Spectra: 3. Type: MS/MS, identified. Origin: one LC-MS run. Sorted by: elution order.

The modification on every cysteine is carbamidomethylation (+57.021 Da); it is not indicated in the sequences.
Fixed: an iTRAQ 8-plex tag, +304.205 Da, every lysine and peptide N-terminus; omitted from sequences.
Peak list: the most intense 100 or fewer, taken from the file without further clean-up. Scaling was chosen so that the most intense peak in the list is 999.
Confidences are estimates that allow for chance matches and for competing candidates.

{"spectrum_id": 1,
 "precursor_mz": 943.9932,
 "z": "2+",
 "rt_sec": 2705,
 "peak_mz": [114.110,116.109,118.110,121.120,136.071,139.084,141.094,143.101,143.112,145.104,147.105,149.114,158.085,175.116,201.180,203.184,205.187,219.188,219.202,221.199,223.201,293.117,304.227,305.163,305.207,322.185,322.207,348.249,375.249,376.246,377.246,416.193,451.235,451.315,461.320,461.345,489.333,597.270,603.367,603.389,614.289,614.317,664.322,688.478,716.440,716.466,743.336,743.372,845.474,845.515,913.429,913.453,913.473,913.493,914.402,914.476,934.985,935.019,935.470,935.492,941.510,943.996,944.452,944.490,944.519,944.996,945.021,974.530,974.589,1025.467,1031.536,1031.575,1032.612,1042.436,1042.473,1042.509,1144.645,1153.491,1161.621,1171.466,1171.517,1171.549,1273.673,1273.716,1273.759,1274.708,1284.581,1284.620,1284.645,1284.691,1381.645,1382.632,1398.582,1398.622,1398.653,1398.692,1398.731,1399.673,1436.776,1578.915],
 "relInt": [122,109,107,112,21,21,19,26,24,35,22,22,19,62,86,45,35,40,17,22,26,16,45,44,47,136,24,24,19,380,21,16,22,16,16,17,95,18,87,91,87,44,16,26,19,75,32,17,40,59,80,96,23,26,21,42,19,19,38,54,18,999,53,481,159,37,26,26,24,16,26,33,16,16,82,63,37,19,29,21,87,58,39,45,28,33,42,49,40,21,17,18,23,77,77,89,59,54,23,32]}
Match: ALNLEEGIEYEFR
Confidence: high
Next best: none
Ions assigned:
  114.110 tag reporter
  116.109 tag reporter
  118.110 tag reporter
  121.120 tag reporter
  175.116 y(1)
  305.163 y(2)-NH3
  322.185 y(2)
  348.249 a(1)
  376.246 b(1)
  377.246 b(1) 13C
  451.235 y(3)
  461.345 a(2)
  489.333 b(2)
  597.270 y(4)-NH3
  603.367 b(3)
  614.289 y(4)
  716.466 b(4)
  743.336 y(5)
  845.515 b(5)
  913.453 y(7)
  934.985 prec-H2O(2+)
  935.470 prec-NH3(2+)
  943.996 prec(2+)
  944.490 prec(2+) 13C
  944.996 prec(2+) 13C2
  974.530 b(6)
  1025.467 y(8)-NH3
  1031.575 b(7)
  1042.473 y(8)
  1144.645 b(8)
  1153.491 y(9)-H2O
  1171.517 y(9)
  1273.673 b(9)
  1284.620 y(10)
  1381.645 y(11)-NH3
  1398.653 y(11)
  1436.776 b(10)

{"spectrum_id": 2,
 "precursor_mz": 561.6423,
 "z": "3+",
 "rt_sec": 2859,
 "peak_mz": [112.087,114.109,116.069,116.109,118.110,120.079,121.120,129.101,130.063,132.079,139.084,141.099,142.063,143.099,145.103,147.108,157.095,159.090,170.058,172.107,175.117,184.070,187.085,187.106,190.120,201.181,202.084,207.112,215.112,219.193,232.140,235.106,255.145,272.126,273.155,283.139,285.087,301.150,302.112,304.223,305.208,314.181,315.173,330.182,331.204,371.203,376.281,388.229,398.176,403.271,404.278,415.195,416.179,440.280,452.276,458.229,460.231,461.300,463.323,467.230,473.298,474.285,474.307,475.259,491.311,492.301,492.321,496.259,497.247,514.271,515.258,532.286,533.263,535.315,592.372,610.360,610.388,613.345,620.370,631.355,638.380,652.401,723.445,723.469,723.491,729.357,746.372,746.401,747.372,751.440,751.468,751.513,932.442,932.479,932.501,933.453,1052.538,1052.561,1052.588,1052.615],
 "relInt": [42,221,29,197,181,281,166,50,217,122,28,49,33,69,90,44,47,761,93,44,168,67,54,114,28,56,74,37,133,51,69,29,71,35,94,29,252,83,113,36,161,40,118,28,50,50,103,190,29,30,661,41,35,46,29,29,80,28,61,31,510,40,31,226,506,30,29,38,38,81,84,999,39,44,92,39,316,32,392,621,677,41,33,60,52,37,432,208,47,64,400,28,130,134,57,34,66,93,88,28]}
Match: VSFLWDVGSGVGR
Confidence: high
Next best: none
Ions assigned:
  112.087 imm. R-NH3
  114.109 tag reporter
  116.109 tag reporter
  118.110 tag reporter
  121.120 tag reporter
  129.101 internal-VG-CO
  157.095 internal-VG
  159.090 imm. W
  175.117 y(1)
  207.112 internal-SF-CO
  215.112 y(2)-NH3
  232.140 y(2)
  235.106 internal-SF
  301.150 internal-VGSG
  302.112 internal-WD
  305.208 cleaved tag
  314.181 y(3)-NH3
  331.204 y(3)
  371.203 y(4)-NH3
  376.281 a(1)
  388.229 y(4)
  404.278 b(1)
  415.195 internal-LWD
  458.229 y(5)-NH3
  463.323 a(2)
  473.298 b(2)-H2O
  475.259 y(5)
  491.311 b(2)
  514.271 y(6)-H2O
  515.258 y(6)-NH3
  532.286 y(6)
  610.388 a(3)
  613.345 y(7)-H2O
  620.370 b(3)-H2O
  631.355 y(7)
  638.380 b(3)
  723.469 a(4)
  729.357 y(8)-NH3
  746.372 y(8)
  747.372 y(8) 13C
  751.468 b(4)
  932.442 y(9)
  933.453 y(9) 13C
  1052.561 b(6)

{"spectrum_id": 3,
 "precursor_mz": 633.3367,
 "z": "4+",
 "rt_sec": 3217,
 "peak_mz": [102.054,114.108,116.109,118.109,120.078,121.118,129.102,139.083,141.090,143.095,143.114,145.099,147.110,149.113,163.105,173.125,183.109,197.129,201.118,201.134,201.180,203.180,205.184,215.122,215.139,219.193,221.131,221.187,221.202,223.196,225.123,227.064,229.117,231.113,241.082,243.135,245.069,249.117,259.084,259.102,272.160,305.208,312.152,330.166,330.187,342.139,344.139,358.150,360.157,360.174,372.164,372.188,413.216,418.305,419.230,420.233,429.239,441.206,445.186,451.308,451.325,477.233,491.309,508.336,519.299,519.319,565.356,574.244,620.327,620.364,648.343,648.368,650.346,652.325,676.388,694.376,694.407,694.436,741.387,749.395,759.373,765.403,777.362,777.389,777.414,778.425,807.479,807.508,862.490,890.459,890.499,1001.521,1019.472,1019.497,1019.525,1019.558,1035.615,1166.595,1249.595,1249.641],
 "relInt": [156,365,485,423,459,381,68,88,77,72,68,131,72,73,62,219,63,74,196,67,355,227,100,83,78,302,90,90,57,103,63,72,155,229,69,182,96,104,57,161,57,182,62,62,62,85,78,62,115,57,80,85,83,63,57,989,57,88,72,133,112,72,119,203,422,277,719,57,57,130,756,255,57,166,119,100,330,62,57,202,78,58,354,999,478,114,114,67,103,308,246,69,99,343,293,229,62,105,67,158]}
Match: DVEELEFTVEDLIEGGK
Confidence: high
Next best: none
Ions assigned:
  102.054 imm. E
  114.108 tag reporter
  116.109 tag reporter
  118.109 tag reporter
  121.118 tag reporter
  305.208 cleaved tag
  312.152 internal-TVE-H2O
  330.166 internal-TVE
  420.233 b(1)
  451.325 y(1)
  477.233 internal-EFTV
  491.309 a(2)
  508.336 y(2)
  519.299 b(2)
  565.356 y(3)
  620.364 a(3)
  648.343 b(3)
  676.388 y(4)-H2O
  694.407 y(4)
  749.395 a(4)
  759.373 b(4)-H2O
  777.389 b(4)
  807.479 y(5)
  890.459 b(5)
  1001.521 b(6)-H2O
  1019.525 b(6)
  1035.615 y(7)
  1166.595 b(7)
  1249.641 b(8)-H2O

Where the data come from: The sample derives from Felis catus. Proteins were subjected to digestion with trypsin. The measurements were made on TripleTOF 5600.